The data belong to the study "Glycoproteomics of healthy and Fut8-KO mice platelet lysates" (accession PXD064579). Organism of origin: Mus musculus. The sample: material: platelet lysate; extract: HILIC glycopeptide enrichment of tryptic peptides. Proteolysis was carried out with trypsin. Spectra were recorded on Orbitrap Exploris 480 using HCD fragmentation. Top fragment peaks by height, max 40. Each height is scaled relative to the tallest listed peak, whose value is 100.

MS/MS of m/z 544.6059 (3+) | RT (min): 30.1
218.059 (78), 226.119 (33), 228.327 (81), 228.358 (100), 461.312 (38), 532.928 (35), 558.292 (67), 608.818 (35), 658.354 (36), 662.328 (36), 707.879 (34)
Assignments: y10²⁺ = 558.292 | y11²⁺ = 608.818 | y12²⁺ = 658.354 | y13²⁺ = 707.879 | b2 = 218.059
Proposed peptide: GC[Carbamidomethyl]VVTSVESSHDVKK
Certainty: 90%
Mods: carbamidomethylation on C2; Precursor mass error: -1.6 ppm; Matched intensity: 44%; Bonds covered: 4 of 14; From protein: Pleckstrin (Plek, Q9JHK5); Organism: Mus musculus; Neutral mass: 1630.796 Da; Order not shown by the fragments: G1-C2, S6-K15